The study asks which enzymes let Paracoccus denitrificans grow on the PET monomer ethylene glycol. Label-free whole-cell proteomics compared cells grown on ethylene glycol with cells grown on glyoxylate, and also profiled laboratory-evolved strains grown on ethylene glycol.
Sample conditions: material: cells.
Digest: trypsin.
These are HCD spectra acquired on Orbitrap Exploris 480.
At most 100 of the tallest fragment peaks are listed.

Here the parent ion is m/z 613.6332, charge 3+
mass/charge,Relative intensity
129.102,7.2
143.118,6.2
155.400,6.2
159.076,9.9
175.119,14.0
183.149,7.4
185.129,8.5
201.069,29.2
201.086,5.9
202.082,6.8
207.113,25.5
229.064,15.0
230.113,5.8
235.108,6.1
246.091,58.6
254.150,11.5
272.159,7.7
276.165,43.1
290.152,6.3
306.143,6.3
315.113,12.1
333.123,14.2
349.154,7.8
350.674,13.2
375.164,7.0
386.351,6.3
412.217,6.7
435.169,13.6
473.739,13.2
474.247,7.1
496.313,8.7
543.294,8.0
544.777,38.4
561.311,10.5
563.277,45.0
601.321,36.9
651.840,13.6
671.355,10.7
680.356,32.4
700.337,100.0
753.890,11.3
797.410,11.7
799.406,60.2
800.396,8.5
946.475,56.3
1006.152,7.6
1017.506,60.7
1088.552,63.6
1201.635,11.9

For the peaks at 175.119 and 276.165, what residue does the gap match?
For a gap of 101.046, the match is threonine (T), with residue mass 101.048.

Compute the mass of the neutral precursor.
The value is 1837.878 Da, the product of (m/z − 1.00728) and 3.

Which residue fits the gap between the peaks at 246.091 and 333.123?
It works out to 87.032, which fits serine (S) (residue mass 87.032).

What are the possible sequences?
MNSFGTLAAFVHSAETR
Confidence: firm, 99%
Competing matches: none

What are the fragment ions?
m/z 159.076: internal GT
m/z 175.119: y(1)+
m/z 185.129: internal LA
m/z 201.086: internal AE
m/z 202.082: internal NS
m/z 207.113: internal SF-CO
m/z 229.064: b(2)-NH3+
m/z 230.113: y(4)-NH3++
m/z 235.108: internal SF
m/z 246.091: b(2)+
m/z 254.150: internal GTL-H2O
m/z 272.159: internal GTL
m/z 276.165: y(2)+
m/z 290.152: internal AAF
m/z 306.143: internal FGT
m/z 315.113: b(3)-H2O+
m/z 333.123: b(3)+
m/z 350.674: y(6)++
m/z 473.739: y(8)++
m/z 544.777: y(10)++
m/z 563.277: y(5)+
m/z 601.321: y(11)++
m/z 651.840: y(12)++
m/z 671.355: y(13)-H2O++
m/z 680.356: y(13)++
m/z 700.337: y(6)+
m/z 753.890: y(14)++
m/z 797.410: y(15)++
m/z 799.406: y(7)+
m/z 946.475: y(8)+
m/z 1017.506: y(9)+
m/z 1088.552: y(10)+
m/z 1201.635: y(11)+

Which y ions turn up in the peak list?
y1, y2, y5, y6, y7, y8, y9, y10, y11, y12, y13, y14 and y15.

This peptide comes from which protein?
Transcriptional regulator, LysR family (Pden_0231, A1AYK1), residues 1 to 17.

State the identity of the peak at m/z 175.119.
The signal at m/z 175.119 corresponds to y(1)+, namely the last residue (R), charge 1+.

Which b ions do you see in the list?
b2 and b3.